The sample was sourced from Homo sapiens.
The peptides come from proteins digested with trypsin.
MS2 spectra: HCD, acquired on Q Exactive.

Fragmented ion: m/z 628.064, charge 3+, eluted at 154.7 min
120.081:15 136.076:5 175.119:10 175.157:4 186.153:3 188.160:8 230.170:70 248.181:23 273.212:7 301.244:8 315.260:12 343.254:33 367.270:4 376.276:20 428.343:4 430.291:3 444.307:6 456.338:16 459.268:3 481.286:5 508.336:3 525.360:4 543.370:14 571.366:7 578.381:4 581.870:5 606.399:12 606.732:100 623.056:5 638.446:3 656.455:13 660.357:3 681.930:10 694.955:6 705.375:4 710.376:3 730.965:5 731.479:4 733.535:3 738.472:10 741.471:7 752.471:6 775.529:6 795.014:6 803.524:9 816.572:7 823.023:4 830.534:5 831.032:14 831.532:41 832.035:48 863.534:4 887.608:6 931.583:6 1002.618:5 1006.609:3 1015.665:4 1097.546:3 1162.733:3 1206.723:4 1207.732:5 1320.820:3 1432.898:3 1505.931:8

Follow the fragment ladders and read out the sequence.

The precursor sits at m/z 628.064 with charge 3+, so the neutral mass is 1881.170 Da.

b ions, from the N-terminus, starting at a proton (1.007):
b1 343.254: +342.247 = L/I with the terminal +229.16
b2 456.338: +113.084 = L/I
b3 543.370: +87.032 = S
b4 656.455: +113.085 = L/I
b5 803.524: +147.069 = F
b6 931.583: +128.059 = Q
b7 1002.618: +71.035 = A
Step from the final b ion to the whole peptide (MH+ - H2O): 861.55 = an unassigned stretch

That gives [+229.1629]-LLSLFQA<861.55>; these steps do not settle the rest. Mass does not tell L from I, so L stands for either.

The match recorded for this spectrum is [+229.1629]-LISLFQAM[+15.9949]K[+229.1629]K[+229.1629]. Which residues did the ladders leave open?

The gap of 861.55 is M[+15.9949]K[+229.1629]K[+229.1629], calculated 861.551.
The whole peptide comes to 1881.173 Da, against 1881.170 measured.

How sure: firm, 99%
Matched peaks: {"376.276": "y1", "733.535": "y2", "367.270": "y2^2", "343.254": "b1", "456.338": "b2", "543.370": "b3", "656.455": "b4", "803.524": "b5", "931.583": "b6", "1002.618": "b7", "816.572": "y3-CH4SO", "887.608": "y4-CH4SO", "1015.665": "y5-CH4SO", "1162.733": "y6-CH4SO", "525.360": "b3-H2O", "638.446": "b4-H2O", "315.260": "a1", "428.343": "a2", "775.529": "a5", "606.732": "precursor-CH4SO^3", "120.081": "immonium F", "230.170": "cleaved tag"}